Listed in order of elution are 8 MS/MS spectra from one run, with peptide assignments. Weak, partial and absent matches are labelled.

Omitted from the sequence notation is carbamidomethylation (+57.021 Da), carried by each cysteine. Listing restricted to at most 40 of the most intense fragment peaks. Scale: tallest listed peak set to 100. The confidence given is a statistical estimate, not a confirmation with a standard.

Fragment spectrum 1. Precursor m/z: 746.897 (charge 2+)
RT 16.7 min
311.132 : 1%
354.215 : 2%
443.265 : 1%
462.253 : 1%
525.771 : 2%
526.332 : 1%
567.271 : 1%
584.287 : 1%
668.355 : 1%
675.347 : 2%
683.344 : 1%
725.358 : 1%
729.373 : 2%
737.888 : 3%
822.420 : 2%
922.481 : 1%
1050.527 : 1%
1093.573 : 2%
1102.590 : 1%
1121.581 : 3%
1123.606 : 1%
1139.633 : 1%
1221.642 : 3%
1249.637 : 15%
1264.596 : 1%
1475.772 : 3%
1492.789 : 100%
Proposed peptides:
1. GLRQGYFVEAQPK (90%)
Chemical formula: C68H105N19O19
Theoretical neutral mass: 1491.7834 Da
Protein's organism: Homo sapiens
Peak labels:
y4+	443.265
b6+	675.347
b7+ +F	822.420
b9+ +VE	1050.527
b9++	525.771
b10+ +A	1121.581
b11+ +Q	1249.637
y3-H2O+	354.215
a10+	1093.573
a11+	1221.642
precursor-H2O++	737.888
precursor+	1492.789

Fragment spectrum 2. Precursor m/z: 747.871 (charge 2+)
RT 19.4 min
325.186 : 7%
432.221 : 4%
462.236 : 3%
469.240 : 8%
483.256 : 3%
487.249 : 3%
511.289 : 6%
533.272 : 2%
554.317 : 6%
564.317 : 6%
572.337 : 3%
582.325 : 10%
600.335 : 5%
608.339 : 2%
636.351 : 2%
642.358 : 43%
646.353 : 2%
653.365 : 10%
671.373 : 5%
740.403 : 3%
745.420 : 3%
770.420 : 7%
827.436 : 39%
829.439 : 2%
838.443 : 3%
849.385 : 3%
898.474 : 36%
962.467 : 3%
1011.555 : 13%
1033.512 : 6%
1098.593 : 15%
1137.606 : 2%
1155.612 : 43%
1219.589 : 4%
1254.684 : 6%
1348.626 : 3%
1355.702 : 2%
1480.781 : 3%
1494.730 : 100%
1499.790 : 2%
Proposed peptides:
1. GGRSEYGAALAWEK (90%)
Chemical formula: C66H99N19O21
Theoretical neutral mass: 1493.7263 Da
Protein's organism: Homo sapiens
Peak labels:
y3+ +WEK	462.236
y4+ +A	533.272
y5+ +L	646.353
b9+	849.385
b10+ +L	962.467
b11+ +A	1033.512
b12+ +W	1219.589
b13+ +E	1348.626
y7-H2O+	770.420
y8-H2O+	827.436
precursor+	1494.730

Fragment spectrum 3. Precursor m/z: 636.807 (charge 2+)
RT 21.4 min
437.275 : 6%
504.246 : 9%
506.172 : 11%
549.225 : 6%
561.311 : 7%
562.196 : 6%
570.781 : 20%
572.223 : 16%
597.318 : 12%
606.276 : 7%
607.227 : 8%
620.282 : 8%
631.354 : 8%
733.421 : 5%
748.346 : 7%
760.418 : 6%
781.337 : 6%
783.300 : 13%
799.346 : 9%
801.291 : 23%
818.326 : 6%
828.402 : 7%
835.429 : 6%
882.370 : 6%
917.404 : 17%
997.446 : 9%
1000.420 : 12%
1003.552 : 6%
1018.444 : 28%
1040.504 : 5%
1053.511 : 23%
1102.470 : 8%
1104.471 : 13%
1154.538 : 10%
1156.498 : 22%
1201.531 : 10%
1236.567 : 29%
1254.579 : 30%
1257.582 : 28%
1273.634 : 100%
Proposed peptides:
1. VKYSGSKTDSSN (90%)
Chemical formula: C52H85N15O22
Theoretical neutral mass: 1271.5994 Da
Protein's organism: Homo sapiens
Peak labels:
y9+	882.370
b10+	1053.511
b11++ +S	570.781
y5-NH3+	506.172
y11-NH3+	1156.498

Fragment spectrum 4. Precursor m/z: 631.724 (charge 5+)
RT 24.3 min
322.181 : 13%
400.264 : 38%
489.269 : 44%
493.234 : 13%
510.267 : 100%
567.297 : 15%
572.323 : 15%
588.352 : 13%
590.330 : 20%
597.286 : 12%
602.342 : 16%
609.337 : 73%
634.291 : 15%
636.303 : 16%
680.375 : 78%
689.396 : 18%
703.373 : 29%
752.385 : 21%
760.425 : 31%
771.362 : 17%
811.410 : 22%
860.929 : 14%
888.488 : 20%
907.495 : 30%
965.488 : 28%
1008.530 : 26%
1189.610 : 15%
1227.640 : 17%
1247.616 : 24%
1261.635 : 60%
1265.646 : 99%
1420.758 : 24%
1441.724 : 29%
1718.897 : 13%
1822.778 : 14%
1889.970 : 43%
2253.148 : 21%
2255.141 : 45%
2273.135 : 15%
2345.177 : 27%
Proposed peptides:
1. FLQEQGHRAEATTLHVAPQGTAMAVSTFR (90%)
Chemical formula: C137H216N42O42S
Theoretical neutral mass: 3153.5778 Da
Protein's organism: Homo sapiens
Peak labels:
y2+ +FR	322.181
y4+ +ST	510.267
y5+ +V	609.337
y6+ +A	680.375
y7+ +M	811.410
y12+	1265.646
y27+++	965.488
b17+	1889.970
b21+	2273.135
y4-NH3+	493.234
y12-H2O+	1247.616
b21-H2O+	2255.141

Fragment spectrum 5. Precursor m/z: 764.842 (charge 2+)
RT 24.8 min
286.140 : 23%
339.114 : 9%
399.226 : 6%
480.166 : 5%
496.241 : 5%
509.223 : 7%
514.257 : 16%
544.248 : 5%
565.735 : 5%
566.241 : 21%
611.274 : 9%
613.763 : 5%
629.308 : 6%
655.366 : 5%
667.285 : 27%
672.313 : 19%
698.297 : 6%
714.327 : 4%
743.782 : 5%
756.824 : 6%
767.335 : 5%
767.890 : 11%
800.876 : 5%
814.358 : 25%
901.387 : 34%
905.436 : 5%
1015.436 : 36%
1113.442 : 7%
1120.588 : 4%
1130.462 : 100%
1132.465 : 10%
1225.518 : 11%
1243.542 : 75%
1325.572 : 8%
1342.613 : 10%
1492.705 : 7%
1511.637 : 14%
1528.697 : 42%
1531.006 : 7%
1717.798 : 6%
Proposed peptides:
1. ADVLSGENAYMCAK (90%)
Chemical formula: C63H101N17O23S2
Theoretical neutral mass: 1527.6698 Da
Protein's organism: Homo sapiens
Peak labels:
y4+	509.223
y10+	1130.462
y10++	565.735
y11+ +L	1243.542
y12+ +V	1342.613
b3+ +ADV	286.140
b4+ +L	399.226
b7+ +SGE	672.313
y10-NH3+	1113.442
y11-NH3++	613.763
y12-NH3+	1325.572

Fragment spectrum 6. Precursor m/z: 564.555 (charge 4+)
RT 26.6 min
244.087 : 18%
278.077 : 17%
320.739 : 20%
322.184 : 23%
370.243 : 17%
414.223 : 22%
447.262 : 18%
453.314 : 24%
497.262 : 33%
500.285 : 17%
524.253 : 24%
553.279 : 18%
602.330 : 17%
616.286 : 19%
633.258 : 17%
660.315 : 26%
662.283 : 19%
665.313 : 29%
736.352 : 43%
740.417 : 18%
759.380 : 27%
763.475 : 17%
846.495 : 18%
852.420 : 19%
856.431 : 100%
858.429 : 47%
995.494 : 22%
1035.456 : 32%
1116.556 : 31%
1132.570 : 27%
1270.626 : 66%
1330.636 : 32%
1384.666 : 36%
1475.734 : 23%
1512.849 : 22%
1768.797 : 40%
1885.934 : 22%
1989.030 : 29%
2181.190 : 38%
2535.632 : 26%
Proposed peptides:
1. LKKPVAFSDYIHPVCLPDR (90%)
Chemical formula: C104H163N27O27S
Theoretical neutral mass: 2254.1932 Da
Protein's organism: Homo sapiens
Peak labels:
y4+	500.285
y5+ +C	660.315
y6+ +V	759.380
y7+ +P	856.431
y11+	1384.666
y12++ +S	736.352
y16+	1885.934

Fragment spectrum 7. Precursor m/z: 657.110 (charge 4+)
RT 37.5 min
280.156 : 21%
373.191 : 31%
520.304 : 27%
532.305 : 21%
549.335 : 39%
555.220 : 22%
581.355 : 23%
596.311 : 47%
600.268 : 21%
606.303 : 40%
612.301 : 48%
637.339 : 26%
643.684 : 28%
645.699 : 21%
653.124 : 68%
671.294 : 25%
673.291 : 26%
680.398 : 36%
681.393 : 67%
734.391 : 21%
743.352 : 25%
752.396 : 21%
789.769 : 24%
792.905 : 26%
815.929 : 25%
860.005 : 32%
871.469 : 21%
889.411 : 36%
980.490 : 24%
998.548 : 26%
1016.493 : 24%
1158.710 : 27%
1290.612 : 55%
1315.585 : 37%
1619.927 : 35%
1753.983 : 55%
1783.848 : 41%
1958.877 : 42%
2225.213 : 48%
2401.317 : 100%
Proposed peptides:
1. QPSSAFAAFVKRAPSTWLTAYVVK (60%)
2. other (40%)
Peak labels:
y6+	680.398
y14+	1619.927
y15++ +V	860.005
y9-NH3++	532.305
b6-H2O+	600.268
b9-H2O+	889.411
b12-NH3++	637.339

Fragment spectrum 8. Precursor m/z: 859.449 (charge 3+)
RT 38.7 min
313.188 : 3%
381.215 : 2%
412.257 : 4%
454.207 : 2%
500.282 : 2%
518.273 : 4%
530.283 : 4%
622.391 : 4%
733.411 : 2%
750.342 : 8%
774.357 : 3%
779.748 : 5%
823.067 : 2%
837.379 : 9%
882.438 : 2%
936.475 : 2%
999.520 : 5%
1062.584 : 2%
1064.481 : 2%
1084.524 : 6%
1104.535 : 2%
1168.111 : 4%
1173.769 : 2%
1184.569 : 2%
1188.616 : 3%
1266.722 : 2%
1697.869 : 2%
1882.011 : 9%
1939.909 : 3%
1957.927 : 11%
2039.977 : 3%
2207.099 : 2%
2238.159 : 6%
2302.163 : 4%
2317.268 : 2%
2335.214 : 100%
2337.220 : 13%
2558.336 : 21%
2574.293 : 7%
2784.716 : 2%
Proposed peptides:
1. QLPGGQNPVSYVYLEVVSKHFSK (90%)
Chemical formula: C119H182N30O34
Theoretical neutral mass: 2575.3435 Da
Protein's organism: Homo sapiens
Peak labels:
y3+ +FSK	381.215
y4+ +H	518.273
y16+	1882.011
y20+	2238.159
y21+ +P	2335.214
y21++	1168.111
int PGGQN	454.207

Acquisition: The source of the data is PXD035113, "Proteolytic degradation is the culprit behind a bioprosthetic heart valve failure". The analysed material came from Homo sapiens. Digest: trypsin. Instrument | maXis.